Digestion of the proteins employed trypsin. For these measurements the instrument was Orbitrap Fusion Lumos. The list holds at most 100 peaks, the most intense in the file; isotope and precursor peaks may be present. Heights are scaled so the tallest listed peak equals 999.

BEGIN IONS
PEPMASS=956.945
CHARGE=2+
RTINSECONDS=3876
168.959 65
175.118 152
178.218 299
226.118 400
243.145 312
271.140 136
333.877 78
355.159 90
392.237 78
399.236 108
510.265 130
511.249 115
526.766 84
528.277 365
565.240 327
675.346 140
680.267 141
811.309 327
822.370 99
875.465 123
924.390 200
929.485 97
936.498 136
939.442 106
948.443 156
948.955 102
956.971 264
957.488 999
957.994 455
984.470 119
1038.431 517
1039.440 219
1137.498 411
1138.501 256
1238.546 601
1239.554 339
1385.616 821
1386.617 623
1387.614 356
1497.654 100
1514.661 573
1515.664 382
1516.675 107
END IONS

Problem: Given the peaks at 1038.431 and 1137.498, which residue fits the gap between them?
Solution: Spacing 99.067 -> valine (V), residue mass 99.068.

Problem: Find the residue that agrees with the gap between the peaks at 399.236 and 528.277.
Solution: Peak-to-peak difference 129.041; matches glutamate (E), residue mass 129.043.

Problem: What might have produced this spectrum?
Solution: GVNKEFTVNIMDTC(+57.02)ER
ID confidence: very high

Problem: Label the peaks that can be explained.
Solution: y1 = 175.118 | y4 = 565.240 | y5 = 680.267 | y6 = 811.309 | y7 = 924.390 | y8 = 1038.431 | y9 = 1137.498 | y10 = 1238.546 | y11 = 1385.616 | y12 = 1514.661 | b3 = 271.140 | b4 = 399.236 | b5 = 528.277 | b6 = 675.346 | b8 = 875.465 | b5-18 = 510.265 | b5-17 = 511.249 | a3 = 243.145 | precursor-17(2+) = 948.443 | y8 isotope = 1039.440 | y9 isotope = 1138.501 | y10 isotope = 1239.554 | y11 isotope = 1386.617 | y11 2nd isotope = 1387.614 | y12 isotope = 1515.664 | y12 2nd isotope = 1516.675

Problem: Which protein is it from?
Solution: DnaJ homolog subfamily A member 3, mitochondrial (DNAJA3, Q96EY1), residues 223 to 238.

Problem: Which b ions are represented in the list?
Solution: b3, b4, b5, b6 and b8.